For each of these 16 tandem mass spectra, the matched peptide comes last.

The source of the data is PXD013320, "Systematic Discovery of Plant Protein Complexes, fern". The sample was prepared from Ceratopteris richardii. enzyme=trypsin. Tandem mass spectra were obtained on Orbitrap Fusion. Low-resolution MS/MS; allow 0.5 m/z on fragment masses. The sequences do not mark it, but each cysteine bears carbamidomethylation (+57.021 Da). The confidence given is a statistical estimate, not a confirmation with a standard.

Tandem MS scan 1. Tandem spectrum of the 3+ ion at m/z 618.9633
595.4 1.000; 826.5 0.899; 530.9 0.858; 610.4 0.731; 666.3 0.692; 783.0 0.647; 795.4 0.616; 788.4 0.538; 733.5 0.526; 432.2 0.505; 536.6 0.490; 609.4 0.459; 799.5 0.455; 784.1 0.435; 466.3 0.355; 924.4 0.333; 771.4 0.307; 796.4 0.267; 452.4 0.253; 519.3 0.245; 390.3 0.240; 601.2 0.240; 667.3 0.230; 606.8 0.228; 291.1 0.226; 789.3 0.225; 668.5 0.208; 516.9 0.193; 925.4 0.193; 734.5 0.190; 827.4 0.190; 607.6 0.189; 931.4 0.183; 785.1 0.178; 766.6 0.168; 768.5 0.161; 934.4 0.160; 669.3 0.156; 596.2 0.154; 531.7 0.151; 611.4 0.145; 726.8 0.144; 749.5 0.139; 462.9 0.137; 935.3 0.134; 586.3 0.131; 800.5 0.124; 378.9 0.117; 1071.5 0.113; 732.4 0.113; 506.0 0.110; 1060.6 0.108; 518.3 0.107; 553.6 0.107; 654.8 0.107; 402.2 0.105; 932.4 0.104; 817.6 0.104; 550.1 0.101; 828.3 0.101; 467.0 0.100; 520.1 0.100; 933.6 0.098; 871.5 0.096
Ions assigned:
291.1: y3
390.3: y4
462.9: y8^2+
466.3: b8^2+
519.3: y5
520.1: y5 iso1
530.9: b9^2+
536.6: y9^2+
586.3: b10-H2O^2+
595.4: b10^2+
666.3: y6
667.3: y6 iso1
733.5: b12^2+
783.0: b13^2+
795.4: y7
796.4: y7 iso1
826.5: b14^2+
924.4: y8
925.4: y8 iso1
931.4: b8
932.4: b8 iso1
1060.6: b9
1071.5: y9
Candidate sequences:
- AMHAPIYFEEFEVSGK [99%]
Modifications: none
Chemical formula: C86H123N19O25S
Precursor mass error: +1.2 ppm
Precursor neutral mass: 1853.868 Da
Stretches of unproven order: A1-Y7, G15-K16

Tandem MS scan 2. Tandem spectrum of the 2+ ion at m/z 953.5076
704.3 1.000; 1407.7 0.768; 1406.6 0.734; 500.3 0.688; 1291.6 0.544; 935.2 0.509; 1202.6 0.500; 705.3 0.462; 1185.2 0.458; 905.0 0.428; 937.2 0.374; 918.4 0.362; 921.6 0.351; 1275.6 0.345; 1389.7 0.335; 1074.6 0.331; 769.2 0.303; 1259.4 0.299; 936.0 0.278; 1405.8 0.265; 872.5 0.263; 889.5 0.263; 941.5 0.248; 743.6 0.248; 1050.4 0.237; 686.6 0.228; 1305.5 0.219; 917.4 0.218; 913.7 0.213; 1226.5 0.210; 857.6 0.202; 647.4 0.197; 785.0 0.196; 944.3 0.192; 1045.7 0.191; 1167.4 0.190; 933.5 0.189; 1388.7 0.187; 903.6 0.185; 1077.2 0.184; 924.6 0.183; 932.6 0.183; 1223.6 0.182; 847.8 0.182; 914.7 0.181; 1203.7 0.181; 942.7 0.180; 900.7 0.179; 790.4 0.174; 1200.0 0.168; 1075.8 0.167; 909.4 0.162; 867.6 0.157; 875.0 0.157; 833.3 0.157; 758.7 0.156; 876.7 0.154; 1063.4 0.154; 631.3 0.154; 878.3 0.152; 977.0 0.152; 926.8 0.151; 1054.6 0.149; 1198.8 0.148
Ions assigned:
500.3: y4
631.3: b6
647.4: y5
704.3: y6
705.3: y6 iso1
889.5: b9
944.3: parent-H2O^2+
1074.6: y10
1075.8: y10 iso1
1202.6: b12
1203.7: b12 iso1
1275.6: y12
1388.7: y13
1406.6: b14
1407.7: b14 iso1
Candidate sequences:
- GFLEAINSGSLIGFPVER [90%]
Modifications: none
Chemical formula: C87H136N22O26
Precursor mass error: +0.5 ppm
Precursor neutral mass: 1905.001 Da
Stretches of unproven order: G1-A5, N7-S8, S10-I12, P15-R18

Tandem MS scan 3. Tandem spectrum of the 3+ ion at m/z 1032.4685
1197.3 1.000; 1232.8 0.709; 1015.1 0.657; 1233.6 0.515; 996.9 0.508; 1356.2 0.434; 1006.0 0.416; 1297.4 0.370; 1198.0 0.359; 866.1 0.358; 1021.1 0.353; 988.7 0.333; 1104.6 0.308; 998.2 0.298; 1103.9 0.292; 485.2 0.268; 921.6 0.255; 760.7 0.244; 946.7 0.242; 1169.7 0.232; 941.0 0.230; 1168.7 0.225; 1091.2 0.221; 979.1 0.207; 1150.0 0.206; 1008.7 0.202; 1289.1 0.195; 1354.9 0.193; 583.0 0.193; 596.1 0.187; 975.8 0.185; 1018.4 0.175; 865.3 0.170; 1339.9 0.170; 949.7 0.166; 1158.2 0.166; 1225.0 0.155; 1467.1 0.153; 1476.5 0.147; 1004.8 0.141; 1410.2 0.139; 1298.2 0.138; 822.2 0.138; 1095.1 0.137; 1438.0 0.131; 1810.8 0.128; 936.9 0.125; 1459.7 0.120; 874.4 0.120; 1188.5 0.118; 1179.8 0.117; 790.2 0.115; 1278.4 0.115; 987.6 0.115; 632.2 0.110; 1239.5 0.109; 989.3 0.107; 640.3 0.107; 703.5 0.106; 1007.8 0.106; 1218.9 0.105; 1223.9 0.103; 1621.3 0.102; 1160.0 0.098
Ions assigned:
485.2: b4-H2O
632.2: b5
703.5: b12^2+ or b6
822.2: y23^3+
865.3: y24^3+
946.7: y26^3+
996.9: b17^2+
1018.4: b9
1095.1: y20-H2O^2+
1103.9: y20^2+ or y11
1168.7: y21^2+
1197.3: y22^2+
1232.8: y23^2+
1297.4: y24^2+
1354.9: y25^2+
Candidate sequences:
- EEEDEAGEEEEELTVHHTASIGDVEALK [90%]
Modifications: none
Chemical formula: C128H199N33O56
Precursor mass error: +3.2 ppm
Precursor neutral mass: 3094.384 Da
Stretches of unproven order: E10-H17, T18-K28

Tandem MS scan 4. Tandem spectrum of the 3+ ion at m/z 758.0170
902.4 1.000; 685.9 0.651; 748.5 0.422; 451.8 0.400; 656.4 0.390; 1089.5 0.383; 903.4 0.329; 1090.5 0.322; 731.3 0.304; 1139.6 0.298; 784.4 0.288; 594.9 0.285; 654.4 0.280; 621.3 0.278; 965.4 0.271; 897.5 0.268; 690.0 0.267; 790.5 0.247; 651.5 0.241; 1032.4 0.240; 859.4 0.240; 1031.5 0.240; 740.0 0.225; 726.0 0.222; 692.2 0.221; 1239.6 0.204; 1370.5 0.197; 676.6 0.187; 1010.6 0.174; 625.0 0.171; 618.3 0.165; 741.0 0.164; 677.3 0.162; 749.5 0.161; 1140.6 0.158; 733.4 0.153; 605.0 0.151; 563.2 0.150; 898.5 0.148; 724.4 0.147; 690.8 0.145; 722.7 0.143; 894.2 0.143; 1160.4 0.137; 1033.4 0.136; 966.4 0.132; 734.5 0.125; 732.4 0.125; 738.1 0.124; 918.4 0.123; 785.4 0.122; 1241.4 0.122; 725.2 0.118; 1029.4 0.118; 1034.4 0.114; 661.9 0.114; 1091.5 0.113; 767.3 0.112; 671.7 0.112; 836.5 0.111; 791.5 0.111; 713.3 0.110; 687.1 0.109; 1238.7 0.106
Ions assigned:
451.8: y8^2+
621.3: b11^2+
654.4: y11^2+
685.9: b12^2+
692.2: y6
836.5: b8
902.4: y8
903.4: y8 iso1
965.4: b9
966.4: b9 iso1
1031.5: y9
1032.4: y18^2+
1160.4: y10
1241.4: b11
1370.5: b12
Candidate sequences:
- AHAESINLEFEEPLDEDSAR [90%]
Modifications: none
Chemical formula: C96H146N26O38
Precursor mass error: +0.0 ppm
Precursor neutral mass: 2271.029 Da
Stretches of unproven order: A1-H2, A3-L8, P13-L14, D15-R20

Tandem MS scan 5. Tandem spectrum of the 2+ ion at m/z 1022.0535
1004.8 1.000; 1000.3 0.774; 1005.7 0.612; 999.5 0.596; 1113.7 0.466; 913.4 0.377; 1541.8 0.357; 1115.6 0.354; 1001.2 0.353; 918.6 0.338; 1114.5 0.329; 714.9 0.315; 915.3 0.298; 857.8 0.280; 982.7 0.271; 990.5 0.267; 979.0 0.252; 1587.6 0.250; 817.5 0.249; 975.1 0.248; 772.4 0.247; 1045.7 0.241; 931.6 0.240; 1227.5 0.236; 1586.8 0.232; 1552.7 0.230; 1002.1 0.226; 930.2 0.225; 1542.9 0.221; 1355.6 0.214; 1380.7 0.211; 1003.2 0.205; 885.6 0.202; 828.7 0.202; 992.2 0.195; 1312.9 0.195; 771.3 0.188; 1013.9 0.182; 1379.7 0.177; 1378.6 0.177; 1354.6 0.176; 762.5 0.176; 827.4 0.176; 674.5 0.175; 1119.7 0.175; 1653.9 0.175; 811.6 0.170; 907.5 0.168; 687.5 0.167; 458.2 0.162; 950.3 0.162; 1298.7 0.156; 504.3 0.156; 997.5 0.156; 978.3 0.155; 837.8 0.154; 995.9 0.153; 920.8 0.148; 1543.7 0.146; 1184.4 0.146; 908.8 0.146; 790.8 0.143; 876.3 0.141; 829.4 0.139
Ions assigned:
458.2: y4
817.5: b8
827.4: y16^2+
999.5: y9
1113.7: y10
1114.5: y10 iso1
1354.6: y13
1355.6: b13
1653.9: y16
Candidate sequences:
- LYIIGEGALNPVDETPLTK [90%]
Modifications: none
Chemical formula: C93H151N21O30
Precursor mass error: -0.6 ppm
Precursor neutral mass: 2042.092 Da
Stretches of unproven order: L1-I3, I4-E6, G7-A8, P11-D13, E14-T15, P16-K19

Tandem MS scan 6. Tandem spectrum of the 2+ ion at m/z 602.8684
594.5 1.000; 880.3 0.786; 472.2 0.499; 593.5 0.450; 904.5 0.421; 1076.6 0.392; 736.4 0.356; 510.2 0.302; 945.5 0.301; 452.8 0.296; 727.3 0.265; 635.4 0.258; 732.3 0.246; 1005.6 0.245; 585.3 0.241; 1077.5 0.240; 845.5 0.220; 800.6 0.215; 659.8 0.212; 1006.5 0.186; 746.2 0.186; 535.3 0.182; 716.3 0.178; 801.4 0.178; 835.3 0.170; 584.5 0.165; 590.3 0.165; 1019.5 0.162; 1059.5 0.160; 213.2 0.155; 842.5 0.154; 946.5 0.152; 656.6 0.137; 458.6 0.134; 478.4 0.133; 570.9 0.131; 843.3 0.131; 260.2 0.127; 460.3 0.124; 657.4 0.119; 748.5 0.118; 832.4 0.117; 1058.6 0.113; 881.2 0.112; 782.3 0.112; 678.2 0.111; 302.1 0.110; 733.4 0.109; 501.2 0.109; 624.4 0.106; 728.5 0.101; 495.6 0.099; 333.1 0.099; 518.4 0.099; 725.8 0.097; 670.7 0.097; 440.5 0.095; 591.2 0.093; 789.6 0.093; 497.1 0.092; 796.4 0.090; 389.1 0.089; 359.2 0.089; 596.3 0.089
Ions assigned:
260.2: y2
460.3: b4-H2O
593.5: parent-H2O^2+
656.6: y6
727.3: y7
728.5: y7 iso1
832.4: b8
842.5: y8
945.5: b9
946.5: b9 iso1
1005.6: y9
1006.5: y9 iso1
1058.6: b10
1076.6: y10
1077.5: y10 iso1
Candidate sequences:
- KAYDAGLLIIK [99%]
Modifications: none
Chemical formula: C57H97N13O15
Precursor mass error: -0.4 ppm
Precursor neutral mass: 1203.722 Da
Stretches of unproven order: G6-L8

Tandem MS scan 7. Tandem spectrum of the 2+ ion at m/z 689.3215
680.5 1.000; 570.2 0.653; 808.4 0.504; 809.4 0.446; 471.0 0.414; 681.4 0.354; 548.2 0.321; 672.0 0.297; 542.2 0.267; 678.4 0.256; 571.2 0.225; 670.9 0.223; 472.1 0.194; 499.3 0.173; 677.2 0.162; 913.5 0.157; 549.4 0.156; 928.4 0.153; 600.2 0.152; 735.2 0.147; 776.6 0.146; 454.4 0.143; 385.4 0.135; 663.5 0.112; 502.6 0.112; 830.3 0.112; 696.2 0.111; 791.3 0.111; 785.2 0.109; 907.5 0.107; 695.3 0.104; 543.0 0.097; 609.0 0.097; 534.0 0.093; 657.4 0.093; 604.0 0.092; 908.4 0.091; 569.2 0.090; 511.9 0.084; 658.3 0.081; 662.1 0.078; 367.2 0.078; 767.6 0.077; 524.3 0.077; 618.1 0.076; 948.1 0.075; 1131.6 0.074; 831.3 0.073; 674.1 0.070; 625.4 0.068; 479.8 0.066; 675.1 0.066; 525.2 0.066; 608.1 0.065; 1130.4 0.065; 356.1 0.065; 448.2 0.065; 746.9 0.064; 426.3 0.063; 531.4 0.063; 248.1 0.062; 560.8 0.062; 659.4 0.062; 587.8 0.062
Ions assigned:
248.1: y2
356.1: b3
367.2: y3-H2O
454.4: y7^2+
471.0: b4
511.9: y8^2+
531.4: y4-NH3
542.2: a5
548.2: y4
549.4: y4 iso1
569.2: y9^2+
570.2: b5
571.2: b5 iso1
680.5: parent-H2O^2+
695.3: y5
791.3: y6-NH3
808.4: y6
830.3: b7
831.3: b7 iso1
907.5: y7
1130.4: b9
Candidate sequences:
- [Gln->pyro-Glu]-QEDDVLFYHTK [99%]
Modifications: cyclisation to pyroglutamate on the N-terminus
Chemical formula: C63H88N14O21
Precursor mass error: +2.6 ppm
Precursor neutral mass: 1376.628 Da
Stretches of unproven order: Q1-E2, Y8-H9, T10-K11

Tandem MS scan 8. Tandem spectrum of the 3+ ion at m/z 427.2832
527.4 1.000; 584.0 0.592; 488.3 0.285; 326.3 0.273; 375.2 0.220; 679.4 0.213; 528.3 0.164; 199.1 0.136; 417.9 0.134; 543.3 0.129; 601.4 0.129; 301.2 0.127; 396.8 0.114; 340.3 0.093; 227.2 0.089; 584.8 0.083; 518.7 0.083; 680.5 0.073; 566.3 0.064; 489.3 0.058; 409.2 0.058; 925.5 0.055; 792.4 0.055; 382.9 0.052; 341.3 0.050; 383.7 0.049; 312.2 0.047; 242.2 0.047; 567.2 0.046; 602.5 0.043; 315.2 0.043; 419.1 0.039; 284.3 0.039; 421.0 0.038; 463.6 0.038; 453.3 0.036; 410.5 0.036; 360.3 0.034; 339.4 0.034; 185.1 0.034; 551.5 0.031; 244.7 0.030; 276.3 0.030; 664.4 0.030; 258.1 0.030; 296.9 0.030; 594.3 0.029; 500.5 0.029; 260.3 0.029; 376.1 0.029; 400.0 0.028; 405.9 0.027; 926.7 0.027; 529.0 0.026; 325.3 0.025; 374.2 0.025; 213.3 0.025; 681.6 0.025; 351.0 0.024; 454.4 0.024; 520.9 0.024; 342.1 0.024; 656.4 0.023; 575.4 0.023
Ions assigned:
199.1: a2
227.2: b2
258.1: y2-H2O
301.2: y5^2+
340.3: b7^2+
375.2: y3
376.1: y3 iso1
396.8: b8^2+
453.3: b9^2+
488.3: y4
489.3: y4 iso1
527.4: y10^2+
566.3: b6
584.0: y11^2+
601.4: y5
602.5: y5 iso1
679.4: b7
680.5: b7 iso1
792.4: b8
925.5: y9
926.7: y9 iso1
Candidate sequences:
- LLKPGGILLVEK [99%]
Modifications: none
Chemical formula: C61H110N14O15
Precursor mass error: +0.2 ppm
Precursor neutral mass: 1278.828 Da
Stretches of unproven order: P4-G6, V10-K12

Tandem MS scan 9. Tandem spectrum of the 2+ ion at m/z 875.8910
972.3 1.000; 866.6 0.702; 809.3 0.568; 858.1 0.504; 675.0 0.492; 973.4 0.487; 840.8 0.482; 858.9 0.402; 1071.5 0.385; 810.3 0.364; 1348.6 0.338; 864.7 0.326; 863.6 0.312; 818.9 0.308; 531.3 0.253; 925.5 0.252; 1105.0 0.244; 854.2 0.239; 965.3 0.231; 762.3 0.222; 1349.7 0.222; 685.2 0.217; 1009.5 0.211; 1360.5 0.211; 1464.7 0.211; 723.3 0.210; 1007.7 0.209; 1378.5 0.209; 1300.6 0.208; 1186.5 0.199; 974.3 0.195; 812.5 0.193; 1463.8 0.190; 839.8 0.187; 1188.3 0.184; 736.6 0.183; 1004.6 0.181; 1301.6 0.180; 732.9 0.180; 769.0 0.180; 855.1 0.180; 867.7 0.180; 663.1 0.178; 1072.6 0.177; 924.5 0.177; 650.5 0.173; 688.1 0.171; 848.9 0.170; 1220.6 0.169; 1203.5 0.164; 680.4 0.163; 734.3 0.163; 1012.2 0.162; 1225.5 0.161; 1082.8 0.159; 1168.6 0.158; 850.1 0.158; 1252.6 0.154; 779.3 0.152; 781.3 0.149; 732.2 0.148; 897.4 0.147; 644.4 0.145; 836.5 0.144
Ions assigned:
531.3: y5
732.2: y12^2+
762.3: b6-NH3
779.3: b6
809.3: y7
810.3: y7 iso1
866.6: parent-H2O^2+
972.3: y8
973.4: y8 iso1
1071.5: y9
1072.6: y9 iso1
1186.5: y10
1203.5: b9-NH3
1220.6: b9
1300.6: y11
1301.6: y11 iso1
1360.5: b11-H2O
1378.5: b11
Candidate sequences:
- WTYNDVYYDGTPTR [99%]
Modifications: none
Chemical formula: C80H107N19O26
Precursor mass error: +2.3 ppm
Precursor neutral mass: 1749.767 Da
Stretches of unproven order: W1-T2, Y8-D9, G10-T11, P12-R14

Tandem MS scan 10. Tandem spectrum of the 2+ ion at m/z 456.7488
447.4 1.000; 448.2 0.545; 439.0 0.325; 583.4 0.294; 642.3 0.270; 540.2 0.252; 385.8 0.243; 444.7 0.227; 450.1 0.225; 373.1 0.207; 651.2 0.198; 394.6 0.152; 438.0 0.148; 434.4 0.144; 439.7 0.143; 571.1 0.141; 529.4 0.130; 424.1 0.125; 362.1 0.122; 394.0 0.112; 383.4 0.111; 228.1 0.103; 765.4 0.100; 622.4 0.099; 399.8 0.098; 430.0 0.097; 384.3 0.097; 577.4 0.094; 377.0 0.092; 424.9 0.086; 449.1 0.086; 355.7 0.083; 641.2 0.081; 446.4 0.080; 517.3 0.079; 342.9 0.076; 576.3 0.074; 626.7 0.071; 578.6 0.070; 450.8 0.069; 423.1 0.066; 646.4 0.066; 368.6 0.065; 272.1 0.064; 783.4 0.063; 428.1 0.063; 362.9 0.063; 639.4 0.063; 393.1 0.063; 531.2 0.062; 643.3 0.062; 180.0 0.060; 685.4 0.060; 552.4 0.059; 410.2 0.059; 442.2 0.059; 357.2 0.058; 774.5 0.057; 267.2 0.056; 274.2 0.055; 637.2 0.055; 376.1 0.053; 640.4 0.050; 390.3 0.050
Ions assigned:
373.1: y3
383.4: b7^2+
385.8: y6^2+
447.4: parent-H2O^2+
529.4: y4
540.2: b5
642.3: y5
643.3: y5 iso1
765.4: b7
Candidate sequences:
- AAQLRPQE [99%]
Modifications: none
Chemical formula: C38H65N13O13
Precursor mass error: +0.6 ppm
Precursor neutral mass: 911.483 Da
Stretches of unproven order: P6-Q7

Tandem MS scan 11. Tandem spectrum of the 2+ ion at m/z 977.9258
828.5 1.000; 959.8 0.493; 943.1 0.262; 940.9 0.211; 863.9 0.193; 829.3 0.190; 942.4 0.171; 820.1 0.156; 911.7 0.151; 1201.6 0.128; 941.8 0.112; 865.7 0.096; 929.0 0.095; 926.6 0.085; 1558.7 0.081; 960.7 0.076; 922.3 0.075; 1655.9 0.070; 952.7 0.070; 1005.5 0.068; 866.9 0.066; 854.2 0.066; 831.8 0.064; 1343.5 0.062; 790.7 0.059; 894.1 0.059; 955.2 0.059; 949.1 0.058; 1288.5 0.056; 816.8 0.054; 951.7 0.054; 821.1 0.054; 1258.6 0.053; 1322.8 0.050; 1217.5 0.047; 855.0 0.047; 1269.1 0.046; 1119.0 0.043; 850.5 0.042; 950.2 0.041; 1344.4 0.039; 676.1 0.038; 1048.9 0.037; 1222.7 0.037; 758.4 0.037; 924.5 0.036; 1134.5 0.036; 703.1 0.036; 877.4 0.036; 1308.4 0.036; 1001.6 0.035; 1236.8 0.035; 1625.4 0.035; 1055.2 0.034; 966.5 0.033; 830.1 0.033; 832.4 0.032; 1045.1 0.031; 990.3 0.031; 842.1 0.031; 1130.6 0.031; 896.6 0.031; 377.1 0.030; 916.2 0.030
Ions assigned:
828.5: b9
829.3: b9 iso1
863.9: y17^2+
924.5: b10-H2O
942.4: b10
1558.7: y15
1655.9: y16
Candidate sequences:
- EVAPGSASENM[Oxidation]YAGNENAK [90%]
Modifications: oxidation on M11
Chemical formula: C79H123N23O33S
Precursor mass error: -0.2 ppm
Precursor neutral mass: 1953.837 Da
Stretches of unproven order: E1-V2, G5-E9, M11-K19

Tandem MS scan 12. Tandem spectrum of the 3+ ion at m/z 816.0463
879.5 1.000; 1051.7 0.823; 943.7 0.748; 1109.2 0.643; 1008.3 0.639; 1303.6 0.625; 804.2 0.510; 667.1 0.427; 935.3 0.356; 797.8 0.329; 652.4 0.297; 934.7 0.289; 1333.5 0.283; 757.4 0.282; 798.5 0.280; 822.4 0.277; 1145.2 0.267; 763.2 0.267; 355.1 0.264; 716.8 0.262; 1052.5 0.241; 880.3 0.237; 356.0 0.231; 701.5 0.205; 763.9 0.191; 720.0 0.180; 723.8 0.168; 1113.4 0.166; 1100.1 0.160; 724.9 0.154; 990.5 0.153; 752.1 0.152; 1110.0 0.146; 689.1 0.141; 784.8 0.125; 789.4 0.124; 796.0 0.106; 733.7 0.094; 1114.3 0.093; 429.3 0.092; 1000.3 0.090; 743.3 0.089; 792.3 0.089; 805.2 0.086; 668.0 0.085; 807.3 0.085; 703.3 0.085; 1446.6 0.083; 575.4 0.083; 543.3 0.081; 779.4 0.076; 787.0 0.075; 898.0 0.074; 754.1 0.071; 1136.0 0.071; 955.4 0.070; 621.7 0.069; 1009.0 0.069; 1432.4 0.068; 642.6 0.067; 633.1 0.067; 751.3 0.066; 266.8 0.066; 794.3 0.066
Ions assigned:
543.3: b6-H2O
575.4: y11^2+
633.1: y5
667.1: y13^2+
689.1: b7
701.5: y20^3+
723.8: y14^2+
763.9: b16^2+
804.2: b8
805.2: b8 iso1
822.4: y16^2+
879.5: y17^2+
934.7: y18-H2O^2+
943.7: y18^2+
955.4: b20-H2O^2+
1000.3: b10
1008.3: y19^2+
1051.7: y20^2+
1100.1: y21-H2O^2+
1109.2: y21^2+
1113.4: b11
1114.3: b11 iso1
1333.5: y13
1446.6: y14
Candidate sequences:
- SAADSEQDPVLPSASAEGTNEDKK [90%]
Modifications: none
Chemical formula: C99H160N28O44
Precursor mass error: +1.1 ppm
Precursor neutral mass: 2445.117 Da
Stretches of unproven order: S1-A3, P9-V10, P12-S13, A14-A16, E17-T19, N20-K24

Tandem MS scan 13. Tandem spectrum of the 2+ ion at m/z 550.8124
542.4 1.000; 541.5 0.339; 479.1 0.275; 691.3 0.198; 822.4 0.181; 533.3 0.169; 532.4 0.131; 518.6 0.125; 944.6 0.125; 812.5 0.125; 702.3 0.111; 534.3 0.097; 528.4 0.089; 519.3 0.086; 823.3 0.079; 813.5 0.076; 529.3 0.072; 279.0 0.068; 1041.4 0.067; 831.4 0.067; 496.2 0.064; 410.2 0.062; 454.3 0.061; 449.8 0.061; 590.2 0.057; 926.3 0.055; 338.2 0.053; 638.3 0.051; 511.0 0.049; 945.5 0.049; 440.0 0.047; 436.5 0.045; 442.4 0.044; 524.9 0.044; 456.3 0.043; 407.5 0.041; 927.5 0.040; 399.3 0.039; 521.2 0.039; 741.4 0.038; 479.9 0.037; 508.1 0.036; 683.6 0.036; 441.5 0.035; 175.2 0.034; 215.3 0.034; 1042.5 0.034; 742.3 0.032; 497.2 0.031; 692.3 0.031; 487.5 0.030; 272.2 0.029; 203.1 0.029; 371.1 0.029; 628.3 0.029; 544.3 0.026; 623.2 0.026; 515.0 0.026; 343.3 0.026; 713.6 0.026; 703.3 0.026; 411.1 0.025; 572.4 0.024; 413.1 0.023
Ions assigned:
175.2: y1
272.2: y3-NH3
399.3: b3
456.3: y5-NH3
541.5: parent-H2O^2+
628.3: b5
702.3: y7
703.3: y7 iso1
741.4: b6
812.5: b7
831.4: y8
944.6: y9
945.5: y9 iso1
Candidate sequences:
- RLETQLAGGR [99%]
Modifications: none
Chemical formula: C45H81N17O15
Precursor mass error: +0.4 ppm
Precursor neutral mass: 1099.610 Da
Stretches of unproven order: T4-Q5

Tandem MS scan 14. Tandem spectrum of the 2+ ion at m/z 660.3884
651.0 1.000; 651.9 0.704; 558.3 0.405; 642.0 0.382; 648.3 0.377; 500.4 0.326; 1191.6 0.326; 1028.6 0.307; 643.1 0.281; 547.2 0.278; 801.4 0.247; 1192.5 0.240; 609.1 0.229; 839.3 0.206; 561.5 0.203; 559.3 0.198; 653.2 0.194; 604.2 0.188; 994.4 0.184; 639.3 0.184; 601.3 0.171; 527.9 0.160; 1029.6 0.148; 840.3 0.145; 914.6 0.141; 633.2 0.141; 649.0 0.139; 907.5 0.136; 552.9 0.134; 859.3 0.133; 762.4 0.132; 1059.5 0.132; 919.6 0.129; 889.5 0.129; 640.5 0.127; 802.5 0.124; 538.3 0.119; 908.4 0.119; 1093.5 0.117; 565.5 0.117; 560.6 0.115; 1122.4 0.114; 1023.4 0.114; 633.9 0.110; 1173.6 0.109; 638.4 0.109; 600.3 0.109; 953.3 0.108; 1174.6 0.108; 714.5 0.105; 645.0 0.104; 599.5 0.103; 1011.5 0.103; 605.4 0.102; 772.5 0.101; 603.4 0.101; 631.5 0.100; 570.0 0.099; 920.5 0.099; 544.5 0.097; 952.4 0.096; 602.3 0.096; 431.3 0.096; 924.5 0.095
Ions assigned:
431.3: y4
601.3: y6
651.0: parent-H2O^2+
714.5: y7
801.4: y8
802.5: y8 iso1
889.5: b8
914.6: y9
1011.5: y10-NH3
1028.6: y10
1029.6: y10 iso1
1059.5: b10
1173.6: b11
1191.6: y11
1192.5: y11 iso1
Candidate sequences:
- KYNLSLGLGLNK [99%]
Modifications: none
Chemical formula: C60H102N16O17
Precursor mass error: +1.0 ppm
Precursor neutral mass: 1318.762 Da
Stretches of unproven order: G7-L8, G9-L10

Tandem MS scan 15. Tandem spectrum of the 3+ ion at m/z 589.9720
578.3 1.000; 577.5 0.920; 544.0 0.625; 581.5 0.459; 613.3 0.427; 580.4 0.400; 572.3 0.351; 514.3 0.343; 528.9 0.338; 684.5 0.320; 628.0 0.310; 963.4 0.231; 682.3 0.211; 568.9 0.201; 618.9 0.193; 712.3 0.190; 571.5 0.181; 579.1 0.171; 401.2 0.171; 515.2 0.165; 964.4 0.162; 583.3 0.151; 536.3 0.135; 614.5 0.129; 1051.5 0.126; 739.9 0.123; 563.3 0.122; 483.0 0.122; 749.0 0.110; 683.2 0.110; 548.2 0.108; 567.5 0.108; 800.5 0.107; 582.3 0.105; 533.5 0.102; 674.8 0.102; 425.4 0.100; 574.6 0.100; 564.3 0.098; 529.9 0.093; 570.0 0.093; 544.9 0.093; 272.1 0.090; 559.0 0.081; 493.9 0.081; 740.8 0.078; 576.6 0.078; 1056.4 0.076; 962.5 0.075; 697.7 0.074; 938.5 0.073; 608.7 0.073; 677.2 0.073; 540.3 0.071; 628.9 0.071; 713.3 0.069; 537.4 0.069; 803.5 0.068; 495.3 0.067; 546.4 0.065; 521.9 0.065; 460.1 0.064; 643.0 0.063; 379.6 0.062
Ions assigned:
272.1: y2
401.2: y3
495.3: y8^2+
514.3: y4
528.9: b10^2+
544.0: y9^2+
578.3: b11^2+
613.3: y5
614.5: y5 iso1
618.9: b12-H2O^2+
628.0: b12^2+
682.3: b7
683.2: b7 iso1
684.5: b13^2+
712.3: y6
713.3: y6 iso1
739.9: b14-H2O^2+
749.0: b14^2+
1056.4: b10
Candidate sequences:
- HASEGSLPNYVVIEPR [99%]
Modifications: none
Chemical formula: C78H122N22O25
Precursor mass error: -0.6 ppm
Precursor neutral mass: 1766.894 Da
Stretches of unproven order: H1-L7, N9-Y10, P15-R16

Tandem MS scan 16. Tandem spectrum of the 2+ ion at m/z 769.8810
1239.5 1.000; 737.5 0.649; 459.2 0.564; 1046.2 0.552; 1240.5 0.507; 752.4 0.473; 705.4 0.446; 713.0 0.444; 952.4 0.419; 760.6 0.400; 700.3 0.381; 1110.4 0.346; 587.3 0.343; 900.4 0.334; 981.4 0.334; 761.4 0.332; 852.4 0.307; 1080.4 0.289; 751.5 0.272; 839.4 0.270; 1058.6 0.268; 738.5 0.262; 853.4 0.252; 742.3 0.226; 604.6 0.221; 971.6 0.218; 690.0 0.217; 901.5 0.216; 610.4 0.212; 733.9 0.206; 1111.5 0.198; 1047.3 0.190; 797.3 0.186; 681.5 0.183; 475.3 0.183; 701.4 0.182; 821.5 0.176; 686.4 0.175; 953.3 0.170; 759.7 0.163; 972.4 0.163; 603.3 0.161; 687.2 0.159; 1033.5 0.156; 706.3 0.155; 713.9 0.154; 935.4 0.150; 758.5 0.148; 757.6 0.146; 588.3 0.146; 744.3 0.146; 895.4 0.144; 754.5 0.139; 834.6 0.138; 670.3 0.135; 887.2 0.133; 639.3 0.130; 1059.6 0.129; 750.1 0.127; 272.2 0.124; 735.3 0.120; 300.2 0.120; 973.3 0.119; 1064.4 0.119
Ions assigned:
459.2: y4
587.3: y5
588.3: y5 iso1
603.3: y11^2+
639.3: b6
700.3: y6
701.4: y6 iso1
760.6: parent-H2O^2+
839.4: b8
900.4: y8
901.5: y8 iso1
952.4: b9
953.3: b9 iso1
971.6: y9
972.4: y9 iso1
1058.6: y10
1059.6: y10 iso1
1080.4: b10
Candidate sequences:
- FADFSAEALQGNIR [99%]
Modifications: none
Chemical formula: C68H103N19O22
Precursor mass error: -3.3 ppm
Precursor neutral mass: 1537.747 Da
Stretches of unproven order: F1-D3, E7-A8, G11-R14